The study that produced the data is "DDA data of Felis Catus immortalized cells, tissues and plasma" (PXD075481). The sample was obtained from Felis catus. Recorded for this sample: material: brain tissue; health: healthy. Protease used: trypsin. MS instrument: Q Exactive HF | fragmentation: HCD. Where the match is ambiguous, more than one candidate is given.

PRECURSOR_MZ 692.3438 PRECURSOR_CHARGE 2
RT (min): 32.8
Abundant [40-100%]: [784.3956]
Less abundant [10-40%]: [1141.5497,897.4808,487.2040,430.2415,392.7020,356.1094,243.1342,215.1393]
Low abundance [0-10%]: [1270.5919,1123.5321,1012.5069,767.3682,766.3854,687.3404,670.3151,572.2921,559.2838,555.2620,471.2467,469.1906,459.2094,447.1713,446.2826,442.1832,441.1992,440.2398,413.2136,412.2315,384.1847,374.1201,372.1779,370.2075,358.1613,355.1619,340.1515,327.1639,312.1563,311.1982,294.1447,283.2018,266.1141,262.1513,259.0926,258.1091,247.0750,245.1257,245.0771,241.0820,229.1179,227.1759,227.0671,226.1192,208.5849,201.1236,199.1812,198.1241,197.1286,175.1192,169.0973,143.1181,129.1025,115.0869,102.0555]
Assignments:
- imm(E), 102.0555
- int(PA), 169.0973
- y1, 175.1192
- int(PQ-CO), 198.1241
- int(DL-CO), 201.1236
- a2, 215.1393
- int(PQ), 226.1192
- int(ED-H2O), 227.0671
- int(DL), 229.1179
- int(EE-H2O), 241.0820
- b2, 243.1342
- int(ED), 245.0771
- y2-NH3, 245.1257
- int(QE), 258.1091
- int(EE), 259.0926
- y2, 262.1513
- int(EDL-H2O), 340.1515
- int(PQE), 355.1619
- int(EED-H2O), 356.1094
- int(EDL), 358.1613
- b3, 372.1779
- int(EED), 374.1201
- y7-NH3(2+), 384.1847
- y7(2+), 392.7020
- y4-H2O, 412.2315
- y4-NH3, 413.2136
- y4, 430.2415
- y8-H2O(2+), 440.2398
- a4, 459.2094
- b4-H2O, 469.1906
- b4, 487.2040
- y5, 559.2838
- y6-NH3, 670.3151
- y6, 687.3404
- y7-H2O, 766.3854
- y7-NH3, 767.3682
- y7, 784.3956
- y8, 897.4808
- y9, 1012.5069
- y10-H2O, 1123.5321
- y10, 1141.5497
- y11, 1270.5919
Best hit: LEEDLPQEPASR 0.99
Mods: none
Elemental formula: C58H94N16O23
Calculated mass: 1382.6678 Da
Error: +3.8 ppm
Cleavages seen: 10 of 11
Neutral mass: 1382.673 Da
Order not fixed by the main ion series: P9-A10